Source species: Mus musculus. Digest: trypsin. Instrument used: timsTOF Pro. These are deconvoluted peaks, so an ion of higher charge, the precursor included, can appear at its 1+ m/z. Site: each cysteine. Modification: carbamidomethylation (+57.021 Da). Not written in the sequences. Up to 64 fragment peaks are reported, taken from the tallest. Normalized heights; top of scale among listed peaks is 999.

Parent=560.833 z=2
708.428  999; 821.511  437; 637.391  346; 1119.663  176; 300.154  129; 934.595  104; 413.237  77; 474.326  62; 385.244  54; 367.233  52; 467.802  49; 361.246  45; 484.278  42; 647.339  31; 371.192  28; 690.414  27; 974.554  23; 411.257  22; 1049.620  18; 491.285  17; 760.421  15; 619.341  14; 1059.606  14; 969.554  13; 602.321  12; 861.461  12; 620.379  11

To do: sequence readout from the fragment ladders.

Precursor m/z 560.833, charge 2+, neutral mass 1119.651 Da.

y ions, from the C-terminus, starting at water plus a proton (19.018):
y 361.246: +342.228 = residues not identified by this step
y 474.326: +113.080 = L/I
y 637.391: +163.065 = Y
y 708.428: +71.037 = A
y 821.511: +113.083 = L/I
y 934.595: +113.084 = L/I
y 1049.620: +115.025 = D
The last y ion falls 71.04 short of MH+, which corresponds to A

From the N-terminus, the b series, with one proton (1.007) as its origin:
b 300.154: +299.147 = a mass that would fit L/I + W
b 413.237: +113.083 = L/I
b 484.278: +71.041 = A
b 647.339: +163.061 = Y
b 760.421: +113.082 = L/I
b 974.554: +214.133 = a mass that would fit L/I + T
Step from the last b ion to MH+ less water: 128.09 = K

These singly charged ions give only part of the sequence: ADLLAYL(214.133 Da)K. Leu and Ile weigh the same, so both are written L.

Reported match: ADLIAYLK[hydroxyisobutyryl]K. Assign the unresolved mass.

K[hydroxyisobutyryl] accounts for the 214.133 gap (calc. 214.132).
The whole peptide comes to 1119.654 Da, against 1119.651 measured.

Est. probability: 90%
Fragment matches: 361.246 is y2, 474.326 is y3, 637.391 is y4, 708.428 is y5, 821.511 is y6, 411.257 is y6^2, 934.595 is y7, 467.802 is y7^2, 1049.620 is y8, 300.154 is b3, 413.237 is b4, 484.278 is b5, 647.339 is b6, 760.421 is b7, 974.554 is b8, 385.244 is a4, 619.341 is a6, 491.285 is int(YLK[hydroxyisobutyryl])